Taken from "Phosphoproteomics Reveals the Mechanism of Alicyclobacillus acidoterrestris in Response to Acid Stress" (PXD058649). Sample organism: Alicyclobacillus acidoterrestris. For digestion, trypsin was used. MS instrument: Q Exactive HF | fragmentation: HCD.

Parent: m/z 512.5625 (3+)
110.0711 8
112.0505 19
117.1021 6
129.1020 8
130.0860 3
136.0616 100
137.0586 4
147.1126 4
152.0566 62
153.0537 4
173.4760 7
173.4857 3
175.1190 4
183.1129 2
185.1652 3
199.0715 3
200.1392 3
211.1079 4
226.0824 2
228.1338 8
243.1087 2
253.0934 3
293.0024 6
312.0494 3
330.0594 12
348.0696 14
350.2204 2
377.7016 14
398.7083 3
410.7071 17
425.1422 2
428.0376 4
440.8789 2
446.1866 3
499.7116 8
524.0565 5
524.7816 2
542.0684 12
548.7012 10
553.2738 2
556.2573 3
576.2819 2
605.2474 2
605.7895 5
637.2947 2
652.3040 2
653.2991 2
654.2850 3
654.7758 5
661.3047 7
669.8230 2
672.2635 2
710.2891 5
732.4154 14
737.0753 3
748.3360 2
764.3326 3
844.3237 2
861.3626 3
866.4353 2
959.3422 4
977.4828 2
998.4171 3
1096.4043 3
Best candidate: VQVIHDGDTKQES(ph)
Posterior probability: 65%
Could also be: VQVIHDGDT(ph)KQES (35%)
Localization is not certain.
From protein: YwbE family protein (K1I37_20005, T0BRP7)
Protein positions: 60-72
Protein's organism: Alicyclobacillus acidoterrestris
Neutral mass: 1534.666 Da
Ion assignments under the best match:
110.0711  H immonium
200.1392  a2+
211.1079  b2-NH3+
228.1338  b2+
499.7116  y9-H3PO4++
548.7012  y9++
556.2573  y10-H3PO4++
605.2474  y10++
605.7895  y11-H3PO4++
654.7758  y11++
669.8230  y12-H3PO4++
672.2635  y5+
710.2891  y12-NH3++
844.3237  y7+
861.3626  y8-H3PO4+
959.3422  y8+
998.4171  y9-H3PO4+
1096.4043  y9+